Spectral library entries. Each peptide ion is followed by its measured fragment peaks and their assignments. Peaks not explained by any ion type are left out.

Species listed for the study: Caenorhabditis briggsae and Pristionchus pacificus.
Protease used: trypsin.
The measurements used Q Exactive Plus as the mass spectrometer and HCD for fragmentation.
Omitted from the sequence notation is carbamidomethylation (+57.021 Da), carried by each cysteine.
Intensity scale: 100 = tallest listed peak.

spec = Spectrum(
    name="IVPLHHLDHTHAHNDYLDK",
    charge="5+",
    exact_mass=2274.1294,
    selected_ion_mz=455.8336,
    ions=[(185.165, 100, "a2"), (213.160, 27, "b2"), (262.139, 16, "y2"), (348.203, 11, "internal-PLH"), (375.227, 13, "y3"), (413.402, 5, "y17⁵⁺"), (413.605, 7, "y17⁵⁺ isotope"), (450.879, 6, "y11³⁺"), (452.713, 5, "y7²⁺"), (488.230, 10, "y8²⁺"), (503.238, 9, "internal-HHLD"), (538.288, 15, "y4"), (556.761, 10, "y9²⁺"), (572.603, 28, "y14³⁺"), (607.287, 7, "y10²⁺"), (618.288, 36, "y15³⁺"), (653.314, 9, "y5"), (655.983, 17, "y16³⁺"), (675.811, 9, "y11²⁺"), (688.332, 8, "y17³⁺"), (713.371, 7, "internal-PLHHLD"), (733.326, 11, "y12²⁺"), (767.357, 11, "y6"), (789.871, 9, "y13²⁺"), (849.393, 6, "y14-H2O²⁺"), (858.399, 8, "y14²⁺"), (904.411, 6, "y7")]
)
Reliability: almost certain, 99%

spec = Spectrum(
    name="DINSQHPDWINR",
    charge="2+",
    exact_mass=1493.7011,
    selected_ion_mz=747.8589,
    ions=[(110.072, 17, "H immonium"), (175.120, 22, "y1"), (201.124, 28, "a2"), (228.134, 6, "internal-IN"), (229.119, 17, "b2"), (272.132, 6, "y2-NH3"), (289.163, 10, "y2"), (330.142, 6, "internal-NSQ"), (343.162, 16, "b3"), (402.249, 7, "y3"), (430.190, 8, "b4"), (469.237, 12, "y7²⁺"), (558.256, 7, "b5"), (576.780, 10, "y9²⁺"), (588.328, 24, "y4"), (625.292, 8, "y10-NH3²⁺"), (633.800, 26, "y10²⁺"), (667.317, 16, "a6"), (690.344, 17, "y11²⁺"), (695.311, 35, "b6"), (738.859, 14, "precursor-H2O²⁺"), (739.351, 37, "precursor-NH3²⁺"), (800.405, 100, "y6"), (907.383, 5, "b8"), (937.466, 39, "y7"), (1065.515, 7, "y8"), (1093.484, 5, "b9"), (1152.542, 8, "y9"), (1206.564, 7, "b10"), (1207.565, 7, "b10 isotope")]
)
Reliability: almost certain, 99%

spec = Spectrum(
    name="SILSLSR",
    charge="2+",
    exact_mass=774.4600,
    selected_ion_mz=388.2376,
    ions=[(60.045, 3, "a1"), (86.097, 46, "L/I immonium"), (173.129, 100, "a2"), (175.119, 4, "y1"), (201.124, 35, "b2"), (245.125, 2, "y2-NH3"), (262.151, 2, "y2"), (288.179, 2, "y5²⁺"), (314.208, 1, "b3"), (375.235, 5, "y3"), (462.268, 25, "y4"), (557.340, 2, "y5-H2O"), (575.352, 57, "y5")]
)
Reliability: highly likely, 90%

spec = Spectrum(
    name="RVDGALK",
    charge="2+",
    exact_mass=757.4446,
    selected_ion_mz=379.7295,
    ions=[(72.081, 4, "V immonium"), (84.081, 50, "K-NH3 immonium"), (86.097, 100, "L/I immonium"), (101.108, 5, "K immonium"), (112.087, 3, "R-NH3 immonium"), (129.102, 79, "y1-H2O"), (130.087, 53, "y1-NH3"), (147.113, 96, "y1"), (242.150, 2, "internal-GAL"), (242.187, 2, "y2-H2O"), (250.134, 7, "b5²⁺"), (256.176, 3, "b2"), (260.197, 11, "y2"), (370.246, 7, "y4-H2O"), (370.726, 2, "precursor-H2O²⁺"), (371.202, 46, "b3"), (388.257, 6, "y4"), (471.266, 3, "a5"), (482.235, 4, "b5-NH3"), (499.263, 64, "b5"), (503.280, 2, "y5"), (584.352, 27, "a6"), (595.321, 3, "b6-NH3"), (602.351, 2, "y6"), (612.347, 40, "b6")]
)
Reliability: almost certain, 98%